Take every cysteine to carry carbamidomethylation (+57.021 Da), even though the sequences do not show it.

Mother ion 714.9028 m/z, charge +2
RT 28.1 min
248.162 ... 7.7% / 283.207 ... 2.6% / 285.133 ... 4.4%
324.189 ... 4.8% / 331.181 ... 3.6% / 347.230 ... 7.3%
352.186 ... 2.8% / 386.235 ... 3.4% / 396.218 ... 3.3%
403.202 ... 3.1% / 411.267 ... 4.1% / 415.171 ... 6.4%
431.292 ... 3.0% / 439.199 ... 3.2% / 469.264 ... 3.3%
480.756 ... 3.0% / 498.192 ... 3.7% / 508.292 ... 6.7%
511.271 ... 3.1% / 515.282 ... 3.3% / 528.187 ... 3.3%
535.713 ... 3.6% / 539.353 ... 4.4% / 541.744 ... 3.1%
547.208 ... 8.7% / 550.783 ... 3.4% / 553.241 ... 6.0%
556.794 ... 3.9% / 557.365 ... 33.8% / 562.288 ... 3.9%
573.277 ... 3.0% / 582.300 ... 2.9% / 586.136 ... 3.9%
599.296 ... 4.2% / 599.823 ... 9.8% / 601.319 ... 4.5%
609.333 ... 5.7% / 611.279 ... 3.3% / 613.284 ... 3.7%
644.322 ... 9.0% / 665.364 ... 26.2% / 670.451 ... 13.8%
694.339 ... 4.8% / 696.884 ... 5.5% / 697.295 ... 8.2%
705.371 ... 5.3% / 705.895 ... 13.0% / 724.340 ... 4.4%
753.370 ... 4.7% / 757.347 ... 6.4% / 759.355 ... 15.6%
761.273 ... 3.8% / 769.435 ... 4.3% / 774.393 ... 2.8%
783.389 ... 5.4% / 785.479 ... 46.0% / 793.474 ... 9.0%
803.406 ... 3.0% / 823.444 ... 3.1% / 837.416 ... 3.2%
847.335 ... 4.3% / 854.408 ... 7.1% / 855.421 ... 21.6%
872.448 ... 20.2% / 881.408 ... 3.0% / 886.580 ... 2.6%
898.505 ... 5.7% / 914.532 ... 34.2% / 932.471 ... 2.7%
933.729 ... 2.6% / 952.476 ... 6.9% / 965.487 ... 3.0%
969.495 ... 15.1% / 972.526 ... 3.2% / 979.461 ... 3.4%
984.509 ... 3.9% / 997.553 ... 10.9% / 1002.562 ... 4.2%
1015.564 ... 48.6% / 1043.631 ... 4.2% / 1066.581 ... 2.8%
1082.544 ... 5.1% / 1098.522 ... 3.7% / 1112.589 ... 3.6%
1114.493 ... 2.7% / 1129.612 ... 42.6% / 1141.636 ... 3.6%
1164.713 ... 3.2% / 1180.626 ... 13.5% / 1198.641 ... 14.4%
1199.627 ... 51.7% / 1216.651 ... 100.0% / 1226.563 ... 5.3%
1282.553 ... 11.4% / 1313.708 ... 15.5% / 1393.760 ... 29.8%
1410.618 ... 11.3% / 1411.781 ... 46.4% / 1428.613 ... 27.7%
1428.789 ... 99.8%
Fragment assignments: y2 248.162, y3 347.230, b4-H2O 396.218, y9(2+) 508.292, b5 515.282, y5-H2O 539.353, y10-NH3(2+) 556.794, y5 557.365, y11-H2O(2+) 599.823, b6 644.322, y12(2+) 665.364, y6 670.451, parent-H2O(2+) 705.895, b7 759.355, y7 785.479, b8-NH3 855.421, b8 872.448, y8 914.532, b9-NH3 952.476, b9 969.495, y9-H2O 997.553, y9 1015.564, y10-NH3 1112.589, y10 1129.612, y11-H2O 1198.641, y11-NH3 1199.627, y11 1216.651
Call: VLSNTEDLPLVTK, probability 99%
PTMs: none
Formula: C63H109N15O22
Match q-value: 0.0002
Neutral mass: 1427.791 Da
Residues the ladder does not order: T12-K13

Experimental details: Proteins were proteolysed with trypsin. Acquisition was done on timsTOF Pro.